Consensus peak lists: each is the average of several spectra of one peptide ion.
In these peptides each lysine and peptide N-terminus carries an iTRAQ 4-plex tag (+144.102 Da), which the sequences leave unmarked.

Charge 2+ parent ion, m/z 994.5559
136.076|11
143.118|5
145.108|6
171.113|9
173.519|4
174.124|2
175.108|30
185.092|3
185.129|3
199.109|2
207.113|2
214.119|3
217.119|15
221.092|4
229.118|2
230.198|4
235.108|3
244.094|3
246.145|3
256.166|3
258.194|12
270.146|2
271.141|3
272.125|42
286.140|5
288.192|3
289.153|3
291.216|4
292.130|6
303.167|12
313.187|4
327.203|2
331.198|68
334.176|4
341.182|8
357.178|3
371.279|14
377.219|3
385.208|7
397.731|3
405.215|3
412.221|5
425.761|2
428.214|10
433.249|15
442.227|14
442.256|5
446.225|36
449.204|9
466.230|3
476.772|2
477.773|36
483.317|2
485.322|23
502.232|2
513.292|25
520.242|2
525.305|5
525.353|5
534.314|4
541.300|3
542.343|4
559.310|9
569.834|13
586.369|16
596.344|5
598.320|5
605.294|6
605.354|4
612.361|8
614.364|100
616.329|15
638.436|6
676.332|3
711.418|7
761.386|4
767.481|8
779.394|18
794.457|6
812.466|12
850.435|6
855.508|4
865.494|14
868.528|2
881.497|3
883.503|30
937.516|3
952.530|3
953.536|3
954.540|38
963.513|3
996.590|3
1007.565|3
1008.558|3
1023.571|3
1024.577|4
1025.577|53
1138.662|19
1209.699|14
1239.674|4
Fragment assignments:
  258.194 b1 +I
  371.279 b2 +I
  485.322 b3 +N
  614.364 b4 +E
  711.418 b5 +P
  812.466 b6 +T
  883.503 b7 +A
  954.540 b8 +A
  1025.577 b9 +A
  1138.662 b10 +I
  1209.699 b11 +A
  794.457 b6-H2O
  865.494 b7-H2O
  937.516 b8-NH3
  1007.565 b9-H2O
  1008.558 b9-NH3
  230.198 a1
  586.369 a4
  855.508 a7
  143.118 internal GL-CO
  171.113 internal GL
  185.129 internal AI
  199.109 internal PT
  207.113 internal AY-CO
  214.119 internal AAA
  221.092 internal YG
  229.118 internal LD
  235.108 internal AY
  244.094 internal NE
  256.166 internal AAI
  270.146 internal PTA
  286.140 internal GLD
  292.130 internal AYG
  327.203 internal AAAI
  334.176 internal YGL
  341.182 internal PTAA
  357.178 internal INE
  405.215 internal IAYG
  412.221 internal PTAAA
  449.204 internal YGLD
  525.305 internal PTAAAI
  136.076 immonium Y
  145.108 whole tag
Best hit: IINEPTAAAIAYGLDRR (99%)
Matched intensity: 48%

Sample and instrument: The sample analysed here came from Plasmodium falciparum. Fragmentation | HCD.